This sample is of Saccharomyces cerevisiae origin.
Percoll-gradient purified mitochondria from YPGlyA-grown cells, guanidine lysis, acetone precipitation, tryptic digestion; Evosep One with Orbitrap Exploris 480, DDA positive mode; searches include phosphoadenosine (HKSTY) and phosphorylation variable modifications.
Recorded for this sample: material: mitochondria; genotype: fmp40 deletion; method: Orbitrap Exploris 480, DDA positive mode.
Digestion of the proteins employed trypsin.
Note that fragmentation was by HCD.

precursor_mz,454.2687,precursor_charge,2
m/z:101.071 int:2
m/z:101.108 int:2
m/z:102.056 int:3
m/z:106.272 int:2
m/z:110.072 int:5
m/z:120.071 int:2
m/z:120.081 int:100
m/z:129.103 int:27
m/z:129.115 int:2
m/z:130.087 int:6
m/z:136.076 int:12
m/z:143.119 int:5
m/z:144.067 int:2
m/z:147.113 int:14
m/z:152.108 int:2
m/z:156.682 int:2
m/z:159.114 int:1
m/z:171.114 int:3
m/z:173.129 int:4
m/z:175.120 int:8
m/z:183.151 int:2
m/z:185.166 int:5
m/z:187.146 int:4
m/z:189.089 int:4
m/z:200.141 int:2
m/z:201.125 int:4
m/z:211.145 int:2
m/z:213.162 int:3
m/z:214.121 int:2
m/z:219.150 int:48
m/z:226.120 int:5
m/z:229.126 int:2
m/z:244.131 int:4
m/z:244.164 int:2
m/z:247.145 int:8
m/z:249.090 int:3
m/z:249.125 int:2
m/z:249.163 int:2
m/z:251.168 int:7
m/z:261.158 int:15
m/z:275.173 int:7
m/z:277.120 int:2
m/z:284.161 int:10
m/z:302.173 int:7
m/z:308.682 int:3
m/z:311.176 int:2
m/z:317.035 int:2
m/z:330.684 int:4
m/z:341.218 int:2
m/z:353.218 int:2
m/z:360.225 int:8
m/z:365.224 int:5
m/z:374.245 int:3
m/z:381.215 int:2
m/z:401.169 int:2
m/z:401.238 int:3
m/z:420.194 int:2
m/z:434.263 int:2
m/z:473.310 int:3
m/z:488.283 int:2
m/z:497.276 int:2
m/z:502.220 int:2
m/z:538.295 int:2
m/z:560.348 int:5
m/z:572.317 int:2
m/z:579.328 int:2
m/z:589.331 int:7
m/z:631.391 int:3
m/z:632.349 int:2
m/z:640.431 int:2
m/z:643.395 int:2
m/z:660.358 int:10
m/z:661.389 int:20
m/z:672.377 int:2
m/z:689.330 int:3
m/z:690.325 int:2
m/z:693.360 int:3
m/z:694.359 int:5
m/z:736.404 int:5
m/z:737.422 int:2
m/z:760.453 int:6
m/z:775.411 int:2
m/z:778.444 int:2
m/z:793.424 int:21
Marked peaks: [(147.113, "y1"), (261.158, "y2"), (360.225, "y3"), (473.310, "y4"), (661.389, "y6"), (760.453, "y7"), (247.145, "b2"), (129.103, "y1-18"), (130.087, "y1-17"), (244.131, "y2-17"), (219.150, "a2"), (173.129, "int(VT-28)"), (185.166, "int(IV-28)"), (189.089, "int(TS)"), (201.125, "int(VT)"), (213.162, "int(IV)"), (214.121, "int(VN)"), (284.161, "int(TSI-18)"), (302.173, "int(TSI)"), (401.238, "int(VTSI)"), (101.108, "K immonium"), (120.081, "F immonium")]
Plausible peptides:
- FVTSIVNK [99%]
Calculated mass: 906.5175 Da
Precursor error: +5.9 ppm
Explained intensity: 59%
Bonds covered: 6 of 7
Source protein: UPF0674 endoplasmic reticulum membrane protein YNR021W (YNR021W, P53723)
Residues: 193-200
Protein's organism: Saccharomyces cerevisiae
Observed mass: 906.523 Da